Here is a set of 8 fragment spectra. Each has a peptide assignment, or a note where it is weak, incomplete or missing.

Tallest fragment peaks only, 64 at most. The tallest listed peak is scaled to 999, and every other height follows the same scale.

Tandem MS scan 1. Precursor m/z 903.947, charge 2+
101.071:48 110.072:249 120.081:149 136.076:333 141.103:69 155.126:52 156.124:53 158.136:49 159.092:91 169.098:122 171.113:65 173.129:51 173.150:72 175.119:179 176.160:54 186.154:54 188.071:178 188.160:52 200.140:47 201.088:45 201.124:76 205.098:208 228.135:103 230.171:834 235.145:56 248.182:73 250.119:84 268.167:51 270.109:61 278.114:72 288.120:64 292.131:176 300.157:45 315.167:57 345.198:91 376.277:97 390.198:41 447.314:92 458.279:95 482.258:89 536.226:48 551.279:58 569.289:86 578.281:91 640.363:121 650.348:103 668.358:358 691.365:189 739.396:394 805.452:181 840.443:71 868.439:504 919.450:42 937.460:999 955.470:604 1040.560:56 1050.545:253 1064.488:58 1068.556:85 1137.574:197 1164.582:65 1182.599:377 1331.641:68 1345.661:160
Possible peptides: {"[TMT6plex]-DHSVAESLNYVASW": "high, 99%"}
Peak annotations:
101.071 48 unknown
110.072 249 H immonium
120.081 149 unknown
136.076 333 Y immonium
141.103 69 unknown
155.126 52 unknown
156.124 53 unknown
158.136 49 unknown
159.092 91 W immonium
169.098 122 unknown
171.113 65 internal VA
173.129 51 internal SL-CO
173.150 72 unknown
175.119 179 unknown
176.160 54 unknown
186.154 54 unknown
188.071 178 unknown
188.160 52 unknown
200.140 47 internal LN-CO
201.088 45 internal AE
201.124 76 internal SL
205.098 208 y1
228.135 103 internal LN
230.171 834 intact tag
235.145 56 unknown
248.182 73 unknown
250.119 84 internal NY-CO
268.167 51 unknown
270.109 61 internal AES-H2O
278.114 72 internal NY
288.120 64 internal AES
292.131 176 y2
300.157 45 internal VAE
315.167 57 internal SLN
345.198 91 b1
376.277 97 unknown
390.198 41 unknown
447.314 92 unknown
458.279 95 unknown
482.258 89 b2
536.226 48 unknown
551.279 58 b3-H2O
569.289 86 b3
578.281 91 unknown
640.363 121 a4
650.348 103 b4-H2O
668.358 358 b4
691.365 189 unknown
739.396 394 b5
805.452 181 unknown
840.443 71 a6
868.439 504 b6
919.450 42 unknown
937.460 999 b7-H2O
955.470 604 b7
1040.560 56 a8
1050.545 253 b8-H2O
1064.488 58 unknown
1068.556 85 b8
1137.574 197 unknown
1164.582 65 b9-H2O
1182.599 377 b9
1331.641 68 unknown
1345.661 160 b10

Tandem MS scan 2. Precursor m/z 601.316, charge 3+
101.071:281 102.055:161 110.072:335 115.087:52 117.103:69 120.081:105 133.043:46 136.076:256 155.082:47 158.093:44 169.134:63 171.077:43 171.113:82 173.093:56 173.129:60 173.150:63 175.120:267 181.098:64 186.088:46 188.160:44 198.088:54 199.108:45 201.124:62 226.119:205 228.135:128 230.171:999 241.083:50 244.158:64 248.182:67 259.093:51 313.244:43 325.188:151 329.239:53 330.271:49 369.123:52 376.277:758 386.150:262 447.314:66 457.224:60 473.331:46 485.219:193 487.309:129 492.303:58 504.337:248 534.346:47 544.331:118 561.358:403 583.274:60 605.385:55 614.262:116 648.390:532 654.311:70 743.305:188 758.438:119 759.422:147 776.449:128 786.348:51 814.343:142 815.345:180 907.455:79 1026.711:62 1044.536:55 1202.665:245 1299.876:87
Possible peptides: {"C[Carbamidomethyl]PQVEEAIVQSGQK[TMT6plex]": "high, 99%"}
Peak annotations:
101.071 281 Q immonium
102.055 161 E immonium
110.072 335 unknown
115.087 52 unknown
117.103 69 unknown
120.081 105 unknown
133.043 46 a1
136.076 256 unknown
155.082 47 unknown
158.093 44 internal GQ-CO
169.134 63 unknown
171.077 43 unknown
171.113 82 unknown
173.093 56 unknown
173.129 60 unknown
173.150 63 unknown
175.120 267 unknown
181.098 64 unknown
186.088 46 internal GQ
188.160 44 unknown
198.088 54 unknown
199.108 45 unknown
201.124 62 unknown
226.119 205 internal PQ
228.135 128 internal QV
230.171 999 intact tag
241.083 50 internal EE-H2O
244.158 64 y2-NH3++
248.182 67 unknown
259.093 51 internal EE
313.244 43 unknown
325.188 151 internal PQV
329.239 53 unknown
330.271 49 unknown
369.123 52 b3-NH3
376.277 758 y1
386.150 262 b3
447.314 66 unknown
457.224 60 a4
473.331 46 unknown
485.219 193 b4
487.309 129 y2-NH3
492.303 58 unknown
504.337 248 y2
534.346 47 unknown
544.331 118 y3-NH3
561.358 403 y3
583.274 60 internal PQVEE
605.385 55 unknown
614.262 116 b5
648.390 532 y4
654.311 70 internal PQVEEA
743.305 188 b6
758.438 119 y5-H2O
759.422 147 y5-NH3
776.449 128 y5
786.348 51 a7
814.343 142 b7
815.345 180 unknown
907.455 79 unknown
1026.711 62 unknown
1044.536 55 unknown
1202.665 245 unknown
1299.876 87 unknown

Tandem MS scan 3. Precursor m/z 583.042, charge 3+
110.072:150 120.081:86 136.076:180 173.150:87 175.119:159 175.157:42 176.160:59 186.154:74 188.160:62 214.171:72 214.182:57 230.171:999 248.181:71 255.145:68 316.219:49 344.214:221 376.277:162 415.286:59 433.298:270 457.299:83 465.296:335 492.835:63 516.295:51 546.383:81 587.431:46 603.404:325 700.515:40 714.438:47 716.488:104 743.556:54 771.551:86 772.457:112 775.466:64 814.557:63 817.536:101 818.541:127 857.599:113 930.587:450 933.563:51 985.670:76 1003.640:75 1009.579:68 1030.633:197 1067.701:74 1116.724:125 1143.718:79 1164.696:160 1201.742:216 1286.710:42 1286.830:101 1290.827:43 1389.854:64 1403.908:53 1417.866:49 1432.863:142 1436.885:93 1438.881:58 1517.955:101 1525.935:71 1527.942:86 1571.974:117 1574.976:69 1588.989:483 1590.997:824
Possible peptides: {"[TMT6plex]-NLK[TMT6plex]DTLGLGK[TMT6plex] picked at isotope +1": "low, 50%", "[TMT6plex]-NLK[TMT6plex]DTLGIGK[TMT6plex] picked at isotope +1": "low, 50%"}
Peak annotations, taking the likeliest candidate:
110.072 150 unknown
120.081 86 unknown
136.076 180 unknown
173.150 87 unknown
175.119 159 unknown
175.157 42 unknown
176.160 59 unknown
186.154 74 unknown
188.160 62 unknown
214.171 72 unknown
214.182 57 unknown
230.171 999 intact tag
248.181 71 unknown
255.145 68 unknown
316.219 49 a1
344.214 221 b1
376.277 162 y1
415.286 59 y2-H2O
433.298 270 y2
457.299 83 b2
465.296 335 b4++
492.835 63 unknown
516.295 51 unknown
546.383 81 y3
587.431 46 unknown
603.404 325 y4
700.515 40 unknown
714.438 47 unknown
716.488 104 y5
743.556 54 unknown
771.551 86 unknown
772.457 112 unknown
775.466 64 unknown
814.557 63 b3
817.536 101 y6
818.541 127 y6 M+1
857.599 113 unknown
930.587 450 unknown
933.563 51 unknown
985.670 76 unknown
1003.640 75 unknown
1009.579 68 unknown
1030.633 197 b5
1067.701 74 unknown
1116.724 125 unknown
1143.718 79 b6
1164.696 160 unknown
1201.742 216 unknown
1286.710 42 unknown
1286.830 101 unknown
1290.827 43 unknown
1389.854 64 unknown
1403.908 53 unknown
1417.866 49 unknown
1432.863 142 unknown
1436.885 93 unknown
1438.881 58 unknown
1517.955 101 unknown
1525.935 71 unknown
1527.942 86 unknown
1571.974 117 unknown
1574.976 69 unknown
1588.989 483 unknown
1590.997 824 unknown

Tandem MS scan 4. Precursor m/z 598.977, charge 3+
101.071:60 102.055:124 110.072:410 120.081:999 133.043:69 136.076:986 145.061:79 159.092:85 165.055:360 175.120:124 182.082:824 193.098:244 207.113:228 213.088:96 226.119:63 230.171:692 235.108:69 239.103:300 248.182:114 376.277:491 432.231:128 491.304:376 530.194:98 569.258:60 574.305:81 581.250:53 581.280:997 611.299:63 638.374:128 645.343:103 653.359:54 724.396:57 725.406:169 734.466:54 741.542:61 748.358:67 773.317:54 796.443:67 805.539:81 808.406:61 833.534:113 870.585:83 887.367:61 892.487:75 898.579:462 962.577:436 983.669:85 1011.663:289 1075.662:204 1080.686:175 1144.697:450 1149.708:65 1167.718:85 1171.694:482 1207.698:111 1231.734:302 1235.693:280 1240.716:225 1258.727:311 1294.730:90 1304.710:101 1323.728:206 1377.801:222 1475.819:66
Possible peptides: {"[TMT6plex]-M[Oxidation]K[TMT6plex]VELC[Carbamidomethyl]SFSGY": "high, 99%"}
Peak annotations:
101.071 60 unknown
102.055 124 E immonium
110.072 410 unknown
120.081 999 F immonium
133.043 69 C(cam) immonium
136.076 986 Y immonium
145.061 79 unknown
159.092 85 unknown
165.055 360 unknown
175.120 124 unknown
182.082 824 y1
193.098 244 unknown
207.113 228 unknown
213.088 96 unknown
226.119 63 unknown
230.171 692 intact tag
235.108 69 unknown
239.103 300 y2
248.182 114 unknown
376.277 491 unknown
432.231 128 unknown
491.304 376 unknown
530.194 98 unknown
569.258 60 unknown
574.305 81 unknown
581.250 53 unknown
581.280 997 unknown
611.299 63 unknown
638.374 128 unknown
645.343 103 unknown
653.359 54 b7-NH3++
724.396 57 unknown
725.406 169 unknown
734.466 54 b2
741.542 61 unknown
748.358 67 unknown
773.317 54 unknown
796.443 67 unknown
805.539 81 a3
808.406 61 unknown
833.534 113 b3
870.585 83 unknown
887.367 61 unknown
892.487 75 unknown
898.579 462 b4-CH4SO
962.577 436 b4
983.669 85 unknown
1011.663 289 b5-CH4SO
1075.662 204 b5
1080.686 175 unknown
1144.697 450 unknown
1149.708 65 unknown
1167.718 85 unknown
1171.694 482 b6-CH4SO
1207.698 111 a6
1231.734 302 unknown
1235.693 280 b6
1240.716 225 unknown
1258.727 311 b7-CH4SO
1294.730 90 unknown
1304.710 101 b7-H2O
1323.728 206 unknown
1377.801 222 unknown
1475.819 66 unknown

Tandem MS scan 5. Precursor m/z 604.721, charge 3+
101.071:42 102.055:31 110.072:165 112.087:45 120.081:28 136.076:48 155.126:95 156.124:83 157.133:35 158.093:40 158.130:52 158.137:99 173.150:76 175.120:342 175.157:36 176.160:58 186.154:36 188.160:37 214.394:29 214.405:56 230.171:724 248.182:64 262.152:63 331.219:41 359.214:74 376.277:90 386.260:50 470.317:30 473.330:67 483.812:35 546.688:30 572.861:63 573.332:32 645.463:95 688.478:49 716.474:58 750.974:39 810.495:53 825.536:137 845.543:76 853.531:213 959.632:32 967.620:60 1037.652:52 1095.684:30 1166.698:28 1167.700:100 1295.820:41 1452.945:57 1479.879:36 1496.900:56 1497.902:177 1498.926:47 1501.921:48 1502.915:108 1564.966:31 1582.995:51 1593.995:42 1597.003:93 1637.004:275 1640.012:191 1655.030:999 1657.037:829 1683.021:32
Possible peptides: {"[TMT6plex]-EK[TMT6plex]HLAEIK[TMT6plex]R picked at isotope +1": "high, 99%"}
Peak annotations:
101.071 42 unknown
102.055 31 E immonium
110.072 165 H immonium
112.087 45 R-NH3 immonium
120.081 28 unknown
136.076 48 unknown
155.126 95 unknown
156.124 83 unknown
157.133 35 unknown
158.093 40 y1-NH3
158.130 52 unknown
158.137 99 unknown
173.150 76 unknown
175.120 342 y1
175.157 36 unknown
176.160 58 unknown
186.154 36 unknown
188.160 37 unknown
214.394 29 unknown
214.405 56 unknown
230.171 724 intact tag
248.182 64 unknown
262.152 63 unknown
331.219 41 a1
359.214 74 b1
376.277 90 unknown
386.260 50 unknown
470.317 30 unknown
473.330 67 unknown
483.812 35 b4++
546.688 30 unknown
572.861 63 unknown
573.332 32 unknown
645.463 95 y3
688.478 49 a2
716.474 58 b2
750.974 39 unknown
810.495 53 unknown
825.536 137 a3
845.543 76 y5
853.531 213 b3
959.632 32 unknown
967.620 60 unknown
1037.652 52 b5
1095.684 30 y7
1166.698 28 b6
1167.700 100 b6 M+1
1295.820 41 unknown
1452.945 57 y8
1479.879 36 unknown
1496.900 56 unknown
1497.902 177 unknown
1498.926 47 unknown
1501.921 48 unknown
1502.915 108 unknown
1564.966 31 unknown
1582.995 51 unknown
1593.995 42 unknown
1597.003 93 unknown
1637.004 275 unknown
1640.012 191 unknown
1655.030 999 unknown
1657.037 829 unknown
1683.021 32 unknown

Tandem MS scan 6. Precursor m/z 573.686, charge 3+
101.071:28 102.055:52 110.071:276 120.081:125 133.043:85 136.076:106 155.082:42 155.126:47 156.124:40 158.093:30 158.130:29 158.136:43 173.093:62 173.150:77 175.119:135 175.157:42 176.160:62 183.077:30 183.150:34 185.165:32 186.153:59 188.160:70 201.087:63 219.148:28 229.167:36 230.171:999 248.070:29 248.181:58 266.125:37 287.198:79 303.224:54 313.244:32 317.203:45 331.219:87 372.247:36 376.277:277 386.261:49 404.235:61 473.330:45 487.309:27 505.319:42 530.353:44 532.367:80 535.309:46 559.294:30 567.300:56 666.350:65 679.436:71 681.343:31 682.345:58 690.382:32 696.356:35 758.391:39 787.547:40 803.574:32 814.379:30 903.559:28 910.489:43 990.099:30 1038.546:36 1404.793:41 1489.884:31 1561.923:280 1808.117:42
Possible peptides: {"[TMT6plex]-SLK[TMT6plex]IEC[Carbamidomethyl]GPK[TMT6plex]": "fairly high, 90%"}
Peak annotations:
101.071 28 unknown
102.055 52 E immonium
110.071 276 unknown
120.081 125 unknown
133.043 85 C(cam) immonium
136.076 106 unknown
155.082 42 unknown
155.126 47 unknown
156.124 40 unknown
158.093 30 unknown
158.130 29 unknown
158.136 43 unknown
173.093 62 unknown
173.150 77 unknown
175.119 135 unknown
175.157 42 unknown
176.160 62 unknown
183.077 30 unknown
183.150 34 unknown
185.165 32 unknown
186.153 59 unknown
188.160 70 unknown
201.087 63 unknown
219.148 28 unknown
229.167 36 unknown
230.171 999 intact tag
248.070 29 unknown
248.181 58 unknown
266.125 37 unknown
287.198 79 unknown
303.224 54 unknown
313.244 32 unknown
317.203 45 b1
331.219 87 unknown
372.247 36 unknown
376.277 277 y1
386.261 49 unknown
404.235 61 unknown
473.330 45 y2
487.309 27 unknown
505.319 42 unknown
530.353 44 y3
532.367 80 unknown
535.309 46 unknown
559.294 30 unknown
567.300 56 unknown
666.350 65 unknown
679.436 71 unknown
681.343 31 unknown
682.345 58 unknown
690.382 32 y4
696.356 35 unknown
758.391 39 unknown
787.547 40 b3
803.574 32 unknown
814.379 30 unknown
903.559 28 unknown
910.489 43 unknown
990.099 30 unknown
1038.546 36 unknown
1404.793 41 unknown
1489.884 31 unknown
1561.923 280 unknown
1808.117 42 unknown

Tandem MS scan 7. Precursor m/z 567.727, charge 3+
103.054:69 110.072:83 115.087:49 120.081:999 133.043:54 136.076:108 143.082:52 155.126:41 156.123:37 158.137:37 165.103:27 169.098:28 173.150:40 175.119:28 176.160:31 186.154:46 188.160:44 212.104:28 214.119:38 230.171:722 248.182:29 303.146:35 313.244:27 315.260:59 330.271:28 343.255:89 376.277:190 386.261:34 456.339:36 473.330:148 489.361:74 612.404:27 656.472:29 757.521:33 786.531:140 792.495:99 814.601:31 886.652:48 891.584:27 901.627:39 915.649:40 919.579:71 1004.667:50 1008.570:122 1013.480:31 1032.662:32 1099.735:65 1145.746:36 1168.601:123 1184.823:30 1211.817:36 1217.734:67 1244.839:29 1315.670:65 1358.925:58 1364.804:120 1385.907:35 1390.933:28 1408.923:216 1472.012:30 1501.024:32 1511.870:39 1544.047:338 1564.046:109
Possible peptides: {"[TMT6plex]-ILK[TMT6plex]TPSILK[TMT6plex] picked at isotope +1": "medium, 65%", "none of these": "very low, 35%"}
Peak annotations:
103.054 69 unknown
110.072 83 unknown
115.087 49 unknown
120.081 999 unknown
133.043 54 unknown
136.076 108 unknown
143.082 52 unknown
155.126 41 unknown
156.123 37 unknown
158.137 37 unknown
165.103 27 unknown
169.098 28 unknown
173.150 40 unknown
175.119 28 unknown
176.160 31 unknown
186.154 46 unknown
188.160 44 unknown
212.104 28 unknown
214.119 38 unknown
230.171 722 intact tag
248.182 29 unknown
303.146 35 unknown
313.244 27 unknown
315.260 59 a1
330.271 28 unknown
343.255 89 b1
376.277 190 y1
386.261 34 unknown
456.339 36 b2
473.330 148 unknown
489.361 74 y2
612.404 27 unknown
656.472 29 unknown
757.521 33 unknown
786.531 140 y5
792.495 99 unknown
814.601 31 unknown
886.652 48 unknown
891.584 27 unknown
901.627 39 unknown
915.649 40 unknown
919.579 71 unknown
1004.667 50 unknown
1008.570 122 unknown
1013.480 31 unknown
1032.662 32 unknown
1099.735 65 unknown
1145.746 36 unknown
1168.601 123 unknown
1184.823 30 unknown
1211.817 36 b7
1217.734 67 unknown
1244.839 29 y7
1315.670 65 unknown
1358.925 58 unknown
1364.804 120 unknown
1385.907 35 unknown
1390.933 28 unknown
1408.923 216 unknown
1472.012 30 unknown
1501.024 32 unknown
1511.870 39 unknown
1544.047 338 unknown
1564.046 109 unknown

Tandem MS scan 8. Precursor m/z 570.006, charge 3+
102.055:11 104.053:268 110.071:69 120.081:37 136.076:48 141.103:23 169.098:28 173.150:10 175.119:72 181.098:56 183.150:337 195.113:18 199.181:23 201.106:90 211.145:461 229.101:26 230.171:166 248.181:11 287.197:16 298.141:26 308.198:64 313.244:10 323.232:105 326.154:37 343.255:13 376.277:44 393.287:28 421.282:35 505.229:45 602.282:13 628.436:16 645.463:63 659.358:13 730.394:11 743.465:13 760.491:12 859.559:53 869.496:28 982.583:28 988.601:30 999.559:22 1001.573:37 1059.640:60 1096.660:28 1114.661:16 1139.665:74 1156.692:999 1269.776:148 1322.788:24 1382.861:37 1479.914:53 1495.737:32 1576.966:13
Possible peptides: {"MPPLIPAEVDK[TMT6plex]IR": "high, 99%"}
Peak annotations:
102.055 11 E immonium
104.053 268 M immonium
110.071 69 unknown
120.081 37 unknown
136.076 48 unknown
141.103 23 internal PA-CO
169.098 28 internal PA
173.150 10 unknown
175.119 72 y1
181.098 56 unknown
183.150 337 internal PL-CO
195.113 18 internal PP
199.181 23 unknown
201.106 90 a2
211.145 461 internal PL
229.101 26 b2
230.171 166 intact tag
248.181 11 unknown
287.197 16 unknown
298.141 26 internal PAE
308.198 64 internal PPL
313.244 10 unknown
323.232 105 y3++
326.154 37 b3
343.255 13 unknown
376.277 44 unknown
393.287 28 unknown
421.282 35 y5-H2O++
505.229 45 unknown
602.282 13 unknown
628.436 16 y3-NH3
645.463 63 y3
659.358 13 unknown
730.394 11 unknown
743.465 13 y4-NH3
760.491 12 y4
859.559 53 y5
869.496 28 internal PAEVDK[TMT6plex]
982.583 28 unknown
988.601 30 y6
999.559 22 unknown
1001.573 37 unknown
1059.640 60 y7
1096.660 28 unknown
1114.661 16 unknown
1139.665 74 y8-NH3
1156.692 999 y8
1269.776 148 y9
1322.788 24 unknown
1382.861 37 y10
1479.914 53 y11
1495.737 32 unknown
1576.966 13 y12

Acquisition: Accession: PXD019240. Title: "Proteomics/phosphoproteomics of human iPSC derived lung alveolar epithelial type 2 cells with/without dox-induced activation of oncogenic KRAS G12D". Source species: Homo sapiens. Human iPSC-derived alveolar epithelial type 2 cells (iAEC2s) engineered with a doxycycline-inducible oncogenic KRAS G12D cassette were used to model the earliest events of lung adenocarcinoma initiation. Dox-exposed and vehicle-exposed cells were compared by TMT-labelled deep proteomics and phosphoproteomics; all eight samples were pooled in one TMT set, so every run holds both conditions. The protease here was trypsin. The spectra were recorded on Q Exactive HF-X. Peaks come from MaxQuant's processed lists, in which most multiply charged fragments are given as 1+.